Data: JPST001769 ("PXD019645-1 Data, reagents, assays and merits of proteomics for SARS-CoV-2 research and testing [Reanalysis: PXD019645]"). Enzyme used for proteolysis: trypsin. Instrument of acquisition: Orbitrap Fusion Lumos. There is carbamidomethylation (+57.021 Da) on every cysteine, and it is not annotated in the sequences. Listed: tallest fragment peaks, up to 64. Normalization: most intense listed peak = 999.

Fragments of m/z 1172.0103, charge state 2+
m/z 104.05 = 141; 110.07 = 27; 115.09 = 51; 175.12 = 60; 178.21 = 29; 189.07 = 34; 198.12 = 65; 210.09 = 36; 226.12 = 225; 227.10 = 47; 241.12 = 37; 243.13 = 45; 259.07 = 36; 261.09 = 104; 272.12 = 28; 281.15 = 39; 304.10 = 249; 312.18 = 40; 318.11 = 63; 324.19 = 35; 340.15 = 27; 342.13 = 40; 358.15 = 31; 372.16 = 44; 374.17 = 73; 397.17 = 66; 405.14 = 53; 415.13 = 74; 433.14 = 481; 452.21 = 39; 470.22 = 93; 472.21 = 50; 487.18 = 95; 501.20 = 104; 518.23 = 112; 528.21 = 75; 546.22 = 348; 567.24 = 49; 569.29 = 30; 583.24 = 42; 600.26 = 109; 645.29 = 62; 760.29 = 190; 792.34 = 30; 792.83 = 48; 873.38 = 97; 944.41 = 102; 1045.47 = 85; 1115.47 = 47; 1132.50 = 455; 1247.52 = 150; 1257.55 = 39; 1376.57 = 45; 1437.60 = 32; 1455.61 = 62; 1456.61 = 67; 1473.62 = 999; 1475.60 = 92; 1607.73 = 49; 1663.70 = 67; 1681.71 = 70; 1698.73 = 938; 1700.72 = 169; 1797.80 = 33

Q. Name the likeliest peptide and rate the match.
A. DGMELVPQPEDSTAICQCHR, 99%

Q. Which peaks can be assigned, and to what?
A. 104.05 -> imm. M, 110.07 -> imm. H, 175.12 -> y(1), 189.07 -> internal GM, 198.12 -> internal PQ-28, 226.12 -> internal PQ, 227.10 -> internal PE, 243.13 -> internal EL, 261.09 -> internal ME, 304.10 -> b(3), 312.18 -> y(2), 318.11 -> internal GME, 342.13 -> internal PED, 374.17 -> internal MEL, 405.14 -> a(4), 415.13 -> b(4)-18, 433.14 -> b(4), 452.21 -> internal PQPE, 472.21 -> y(3), 518.23 -> a(5), 528.21 -> b(5)-18, 546.22 -> b(5), 567.24 -> internal PQPED, 583.24 -> y(4)-17, 600.26 -> y(4), 645.29 -> b(6), 760.29 -> y(5), 792.83 -> y(13)-17^2, 873.38 -> y(6), 944.41 -> y(7), 1045.47 -> y(8), 1115.47 -> y(9)-17, 1132.50 -> y(9), 1247.52 -> y(10), 1376.57 -> y(11), 1455.61 -> y(12)-18, 1456.61 -> y(12)-18 M+1, 1473.62 -> y(12), 1681.71 -> y(14)-17, 1698.73 -> y(14), 1797.80 -> y(15)

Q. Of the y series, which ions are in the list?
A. y1, y2, y3, y4, y5, y6, y7, y8, y9, y10, y11, y12, y14 and y15.

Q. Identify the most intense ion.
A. The ion at m/z 1473.62 is y(12), corresponding to the last 12 residues (PEDSTAICQCHR), charge 1+.